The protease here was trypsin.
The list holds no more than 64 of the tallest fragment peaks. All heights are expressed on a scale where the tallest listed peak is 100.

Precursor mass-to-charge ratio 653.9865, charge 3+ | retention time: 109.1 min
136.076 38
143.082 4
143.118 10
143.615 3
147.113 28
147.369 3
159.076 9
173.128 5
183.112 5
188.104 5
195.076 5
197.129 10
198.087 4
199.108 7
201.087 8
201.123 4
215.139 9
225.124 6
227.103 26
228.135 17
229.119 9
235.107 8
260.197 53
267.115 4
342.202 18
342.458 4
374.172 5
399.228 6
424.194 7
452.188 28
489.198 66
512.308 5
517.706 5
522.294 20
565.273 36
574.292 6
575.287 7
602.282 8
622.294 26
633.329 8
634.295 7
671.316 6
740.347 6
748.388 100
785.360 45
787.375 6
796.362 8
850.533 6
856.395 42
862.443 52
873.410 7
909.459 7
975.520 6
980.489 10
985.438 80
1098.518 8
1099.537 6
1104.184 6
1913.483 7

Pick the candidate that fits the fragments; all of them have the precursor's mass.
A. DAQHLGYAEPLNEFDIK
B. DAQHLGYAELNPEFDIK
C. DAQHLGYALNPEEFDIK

Answer: B
The counts of b and y ions that match are 10 for A, 12 for B and 8 for C.

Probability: 99%
Assignments: 136.076 -> immonium Y | 147.113 -> y1 | 159.076 -> a2 | 199.108 -> internal PE-CO | 201.087 -> internal AE | 201.123 -> internal DI-CO | 227.103 -> internal PE | 228.135 -> internal LN | 229.119 -> internal DI | 235.107 -> internal YA | 260.197 -> y2 | 374.172 -> internal PEF | 424.194 -> a4 | 452.188 -> b4 | 489.198 -> internal PEFD | 522.294 -> y4 | 565.273 -> b5 | 602.282 -> internal PEFDI | 622.294 -> b6 | 633.329 -> y5-H2O | 748.388 -> y6 | 785.360 -> b7 | 856.395 -> b8 | 975.520 -> y8 | 985.438 -> b9 | 1098.518 -> b10